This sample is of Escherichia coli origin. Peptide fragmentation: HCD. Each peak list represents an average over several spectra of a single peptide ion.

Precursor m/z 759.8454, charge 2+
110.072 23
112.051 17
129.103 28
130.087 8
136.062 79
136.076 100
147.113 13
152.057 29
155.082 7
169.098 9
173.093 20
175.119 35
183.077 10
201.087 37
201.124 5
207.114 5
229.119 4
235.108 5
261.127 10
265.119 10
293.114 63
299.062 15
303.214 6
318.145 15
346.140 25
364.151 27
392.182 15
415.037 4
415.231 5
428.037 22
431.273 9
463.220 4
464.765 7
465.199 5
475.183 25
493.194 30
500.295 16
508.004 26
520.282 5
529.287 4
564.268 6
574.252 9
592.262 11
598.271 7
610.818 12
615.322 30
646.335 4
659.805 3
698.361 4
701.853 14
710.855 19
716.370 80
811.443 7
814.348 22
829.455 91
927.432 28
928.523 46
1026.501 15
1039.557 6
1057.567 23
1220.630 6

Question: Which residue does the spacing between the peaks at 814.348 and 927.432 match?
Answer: They sit 113.084 apart, and that matches leucine or isoleucine (L/I) (residue mass 113.084).

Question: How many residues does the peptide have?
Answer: Number of residues: 12.

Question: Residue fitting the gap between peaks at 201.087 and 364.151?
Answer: Subtraction gives 163.064, which matches the residue mass of tyrosine (Y) (163.063).

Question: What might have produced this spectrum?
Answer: EAYEVLTDS[+79.9663]QKR
Probability: 99%

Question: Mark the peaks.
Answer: 175.12 -> y1, 303.21 -> y2, 431.27 -> y3, 598.27 -> y4, 814.35 -> y6, 927.43 -> y7, 1026.50 -> y8, 659.81 -> y10++, 201.09 -> b2, 364.15 -> b3, 493.19 -> b4, 592.26 -> b5, 500.30 -> y4-H3PO4, 615.32 -> y5-H3PO4, 716.37 -> y6-H3PO4, 829.46 -> y7-H3PO4, 415.23 -> y7-H3PO4++, 928.52 -> y8-H3PO4, 464.77 -> y8-H3PO4++, 1057.57 -> y9-H3PO4, 529.29 -> y9-H3PO4++, 1220.63 -> y10-H3PO4, 610.82 -> y10-H3PO4++, 646.34 -> y11-H3PO4++, 183.08 -> b2-H2O, 346.14 -> b3-H2O, 475.18 -> b4-H2O, 574.25 -> b5-H2O, 173.09 -> a2, 465.20 -> a4, 564.27 -> a5, 710.86 -> precursor-H3PO4++, 201.12 -> int(EV-CO), 207.11 -> int(AY-CO), 229.12 -> int(EV), 235.11 -> int(AY), 265.12 -> int(YE-CO), 293.11 -> int(YE), 392.18 -> int(YEV), 463.22 -> int(AYEV), 136.08 -> Imm-Y

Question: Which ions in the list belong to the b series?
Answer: b2, b3, b4 and b5.

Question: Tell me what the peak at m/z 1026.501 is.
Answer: At m/z 1026.501: y8, corresponding to the last 8 residues (VLTDSQKR), charge 1+.